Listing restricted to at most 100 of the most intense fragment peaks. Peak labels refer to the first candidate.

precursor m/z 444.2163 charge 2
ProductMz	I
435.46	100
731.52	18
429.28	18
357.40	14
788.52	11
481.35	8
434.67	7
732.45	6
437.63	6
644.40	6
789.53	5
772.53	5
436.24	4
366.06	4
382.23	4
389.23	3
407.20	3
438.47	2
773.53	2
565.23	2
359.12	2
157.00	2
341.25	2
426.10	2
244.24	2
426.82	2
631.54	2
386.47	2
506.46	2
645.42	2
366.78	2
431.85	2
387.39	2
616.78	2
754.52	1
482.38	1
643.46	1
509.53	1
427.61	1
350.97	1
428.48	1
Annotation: 382.23 [y3 +HEP]; 481.35 [y4 +V]; 644.40 [y5 +Y]; 731.52 [y6 +S]; 788.52 [y7 +G]; 157.00 [b2 +VG]; 244.24 [b3 +S]; 407.20 [b4 +Y]; 772.53 [b7 +VHE]; 357.40 [y6-H2O++]; 389.23 [b4-H2O]; 435.46 [precursor-H2O++]; 482.38 [y4 isotope]; 645.42 [y5 isotope]; 732.45 [y6 isotope]; 773.53 [b7 isotope]; 789.53 [y7 isotope]
Match: VGSYVHEP - very high
Molecular formula: C40H58N10O13
Explained intensity: 73%
Bonds covered: 6 of 7
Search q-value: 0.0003
Protein match: VOC domain-containing protein (SELMODRAFT_177122, D8S5R5)
Location: 128-135
Residues the ladder does not order: H6-E7

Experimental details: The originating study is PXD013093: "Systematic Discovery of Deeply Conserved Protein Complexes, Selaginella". The sample derives from Selaginella moellendorffii. Recorded for this sample: run type: fraction series; material: green tissue; extract: native protein extract, size exclusion chromatography; fraction: SEC fraction 30. Digestion was done with trypsin. Mass spectrometer: Orbitrap Fusion Lumos. Low-resolution MS/MS; allow 0.5 m/z on fragment masses.